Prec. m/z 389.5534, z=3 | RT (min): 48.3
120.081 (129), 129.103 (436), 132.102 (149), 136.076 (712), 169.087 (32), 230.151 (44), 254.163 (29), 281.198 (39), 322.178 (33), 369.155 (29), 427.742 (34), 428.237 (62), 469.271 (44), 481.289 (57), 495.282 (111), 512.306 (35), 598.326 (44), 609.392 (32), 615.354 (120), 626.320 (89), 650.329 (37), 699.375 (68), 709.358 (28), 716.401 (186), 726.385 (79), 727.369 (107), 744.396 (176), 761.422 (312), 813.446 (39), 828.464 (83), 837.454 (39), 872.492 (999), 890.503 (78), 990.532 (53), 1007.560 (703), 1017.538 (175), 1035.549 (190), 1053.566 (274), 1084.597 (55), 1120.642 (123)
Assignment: RRAQMTKYL - 99%
Elemental formula: C50H87N17O13S
Backbone bonds with an ion: 5 of 8
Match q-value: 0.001
Taxon: Homo sapiens
Measured neutral mass: 1165.638 Da
Peak annotations:
m/z 132.102: y1+
m/z 136.076: imm. Y
m/z 230.151: internal TK
m/z 322.178: b5++
m/z 427.742: b7-H2O++
m/z 428.237: b7-NH3++
m/z 495.282: b4-NH3+
m/z 512.306: b4+
m/z 626.320: b5-NH3+
m/z 716.401: a6+
m/z 726.385: b6-H2O+
m/z 727.369: b6-NH3+
m/z 744.396: b6+
m/z 872.492: b7+
m/z 1007.560: a8+
m/z 1017.538: b8-H2O+
m/z 1035.549: b8+

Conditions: Taxon: Homo sapiens. Sample conditions: material: lung tumor tissue; clinical group: non-small cell lung carcinoma; extract: MHC class I immunoprecipitation (W6/32), eluted peptides. Sample preparation did not include digestion with a protease. The peptides were measured on orbitrap.